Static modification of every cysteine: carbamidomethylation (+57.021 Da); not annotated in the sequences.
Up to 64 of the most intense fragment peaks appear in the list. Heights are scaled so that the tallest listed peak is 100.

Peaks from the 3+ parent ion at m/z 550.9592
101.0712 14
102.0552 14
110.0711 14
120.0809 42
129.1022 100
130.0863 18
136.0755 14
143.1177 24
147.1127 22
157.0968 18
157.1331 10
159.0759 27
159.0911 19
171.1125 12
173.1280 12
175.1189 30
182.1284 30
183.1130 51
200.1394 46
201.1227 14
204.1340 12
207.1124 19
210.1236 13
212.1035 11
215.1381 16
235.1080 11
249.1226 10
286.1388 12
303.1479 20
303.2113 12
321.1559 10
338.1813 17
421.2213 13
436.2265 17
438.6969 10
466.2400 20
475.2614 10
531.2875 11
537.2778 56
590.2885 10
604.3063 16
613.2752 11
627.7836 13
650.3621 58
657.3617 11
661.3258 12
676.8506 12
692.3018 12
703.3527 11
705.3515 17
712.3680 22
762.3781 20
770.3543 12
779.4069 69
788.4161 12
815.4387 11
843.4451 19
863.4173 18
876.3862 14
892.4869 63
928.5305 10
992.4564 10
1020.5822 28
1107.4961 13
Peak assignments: none made
Interpretation: no peptide assigned

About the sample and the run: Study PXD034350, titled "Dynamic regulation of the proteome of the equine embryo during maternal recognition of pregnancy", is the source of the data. Sample organism: Equus caballus. Experimental condition: material: embryo (conceptus). Proteins were cut into peptides with trypsin. Spectra were recorded on Q Exactive HF using HCD fragmentation.